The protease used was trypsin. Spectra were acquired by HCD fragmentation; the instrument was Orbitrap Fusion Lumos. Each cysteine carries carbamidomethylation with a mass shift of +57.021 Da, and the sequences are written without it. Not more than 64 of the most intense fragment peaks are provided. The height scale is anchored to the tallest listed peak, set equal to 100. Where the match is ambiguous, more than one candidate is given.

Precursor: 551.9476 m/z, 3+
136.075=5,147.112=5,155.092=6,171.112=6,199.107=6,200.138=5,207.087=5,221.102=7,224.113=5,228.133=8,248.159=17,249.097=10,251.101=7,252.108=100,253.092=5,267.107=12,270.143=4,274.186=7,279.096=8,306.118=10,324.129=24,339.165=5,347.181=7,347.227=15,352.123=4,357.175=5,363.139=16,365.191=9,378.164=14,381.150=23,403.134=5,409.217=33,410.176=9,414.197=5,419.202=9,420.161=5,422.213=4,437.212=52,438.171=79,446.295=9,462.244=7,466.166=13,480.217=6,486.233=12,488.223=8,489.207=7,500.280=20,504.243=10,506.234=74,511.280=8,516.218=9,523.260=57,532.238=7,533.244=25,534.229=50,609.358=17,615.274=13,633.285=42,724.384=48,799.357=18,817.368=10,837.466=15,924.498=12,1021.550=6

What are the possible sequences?
TPASFEPSIDYVVTK
P(correct): 0.99

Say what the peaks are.
Imm-Y	136.08
y1	147.11
a2	171.11
b2	199.11
y2	248.16
b3	270.14
b4-H2O	339.17
y3	347.23
b4	357.18
internal DYV	378.16
y4	446.30
b5-H2O	486.23
b5	504.24
y9++	511.28
internal PASFE	532.24
y5	609.36
b6-H2O	615.27
b6	633.29
y6	724.38
b8-H2O	799.36
b8	817.37
y7	837.47
y8	924.50
y9	1021.55

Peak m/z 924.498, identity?
That's y8 at m/z 924.498, in other words the last 8 residues (SIDYVVTK), charge 1+.